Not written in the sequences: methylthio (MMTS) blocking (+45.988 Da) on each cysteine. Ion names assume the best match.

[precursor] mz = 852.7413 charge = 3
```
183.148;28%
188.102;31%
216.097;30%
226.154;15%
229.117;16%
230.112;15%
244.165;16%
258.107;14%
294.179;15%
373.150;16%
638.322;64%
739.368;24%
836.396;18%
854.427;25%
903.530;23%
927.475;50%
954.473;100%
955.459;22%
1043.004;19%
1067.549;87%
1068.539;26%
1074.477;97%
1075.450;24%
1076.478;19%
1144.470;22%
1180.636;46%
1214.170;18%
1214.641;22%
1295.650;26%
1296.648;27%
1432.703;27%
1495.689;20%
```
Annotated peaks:
- 188.102: a2
- 216.097: b2
- 229.117: internal DI
- 230.112: internal TQ
- 258.107: internal QE
- 638.322: y5
- 739.368: y6
- 836.396: y7-17
- 954.473: y8
- 1067.549: y9
- 1180.636: y10
- 1295.650: y11
- 1296.648: y11 M+1
- 1432.703: y12
Leading candidate: NTQEFNYVQHDILTNTTAQYR (highly likely)
Modifications: none | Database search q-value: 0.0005 | From protein: Actin-regulating kinase PRK1 (PRK1, P40494) | Protein positions: 189-209 | Observed mass: 2555.202 Da | Residues the ladder does not order: N1-T2, Q3-Q9, T14-N15, T17-R21

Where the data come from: organism=Saccharomyces cerevisiae. Digestion: trypsin. Mass spectrometer used: Q Exactive.